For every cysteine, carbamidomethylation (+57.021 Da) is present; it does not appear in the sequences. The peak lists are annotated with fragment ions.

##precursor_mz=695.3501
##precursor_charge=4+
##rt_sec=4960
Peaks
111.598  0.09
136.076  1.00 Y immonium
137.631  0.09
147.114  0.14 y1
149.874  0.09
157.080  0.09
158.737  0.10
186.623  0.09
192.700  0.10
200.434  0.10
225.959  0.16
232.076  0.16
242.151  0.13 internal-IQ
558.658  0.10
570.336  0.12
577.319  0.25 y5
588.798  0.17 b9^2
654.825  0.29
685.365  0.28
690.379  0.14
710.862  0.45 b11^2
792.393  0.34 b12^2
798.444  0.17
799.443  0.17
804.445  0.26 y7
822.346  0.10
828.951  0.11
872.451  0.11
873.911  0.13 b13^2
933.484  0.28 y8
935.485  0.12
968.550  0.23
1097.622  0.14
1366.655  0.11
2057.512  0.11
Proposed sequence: KFDFIHM(ox)IQMLYYVENLTDTIK
How sure: fairly confident, 85%
Close rivals: anything else (doubtful, 15%)
Modifications: oxidation on M7
Formula: C129H196N28O36S2
Calculated mass: 2777.3808 Da
Precursor error: -3.4 ppm
Intensity explained: 48%
Bond coverage: 8 of 21
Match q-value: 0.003
Observed mass: 2777.371 Da
Likely co-fragmented peptide: ACLLQDGLLQGLLDNPALR (3+), giving b2 232.076, y5 570.336, y6 685.365, y7 798.444, y9 968.550

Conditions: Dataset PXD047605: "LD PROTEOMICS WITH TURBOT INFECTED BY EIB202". The origin of the sample is Scophthalmus maximus. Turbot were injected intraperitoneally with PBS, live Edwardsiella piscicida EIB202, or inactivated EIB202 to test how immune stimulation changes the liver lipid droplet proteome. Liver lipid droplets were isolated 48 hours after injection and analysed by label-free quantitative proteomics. Sample details: material: liver lipid droplets; time: 48 hours post-injection; treatment: PBS injection (control). enzyme=trypsin. Instrument used: Q Exactive HF. Fragmentation used: HCD.